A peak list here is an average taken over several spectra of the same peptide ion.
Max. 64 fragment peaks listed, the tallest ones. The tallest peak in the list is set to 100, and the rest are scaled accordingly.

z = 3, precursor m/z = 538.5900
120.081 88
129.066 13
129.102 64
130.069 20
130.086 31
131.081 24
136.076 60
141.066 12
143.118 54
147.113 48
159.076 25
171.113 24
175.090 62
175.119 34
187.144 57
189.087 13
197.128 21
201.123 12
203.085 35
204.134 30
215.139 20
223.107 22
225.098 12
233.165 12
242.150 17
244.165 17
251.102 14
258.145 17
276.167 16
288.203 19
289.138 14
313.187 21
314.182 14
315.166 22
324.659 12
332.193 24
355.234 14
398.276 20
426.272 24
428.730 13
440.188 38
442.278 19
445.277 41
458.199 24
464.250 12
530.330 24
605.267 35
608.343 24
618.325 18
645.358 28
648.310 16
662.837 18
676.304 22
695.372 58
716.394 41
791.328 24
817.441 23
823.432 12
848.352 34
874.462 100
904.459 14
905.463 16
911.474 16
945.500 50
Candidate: GRDEFADGASYLQGK
Posterior probability: 99%
Molecular formula: C69H104N20O25; Monoisotopic mass: 1612.7481 Da; Share of listed intensity explained: 40%; Species: Escherichia coli
Labelled peaks: 120.081 (imm. F) | 129.102 (y1-H2O) | 130.086 (y1-NH3) | 136.076 (imm. Y) | 147.113 (y1) | 204.134 (y2) | 314.182 (y3-H2O) | 315.166 (y3-NH3) | 332.193 (y3) | 440.188 (b4-H2O) | 445.277 (y4) | 458.199 (b4) | 605.267 (b5) | 608.343 (y5) | 648.310 (a6) | 676.304 (b6) | 695.372 (y6) | 791.328 (b7) | 823.432 (y8) | 848.352 (b8)

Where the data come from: The analysed material came from Escherichia coli. Fragmentation used: HCD.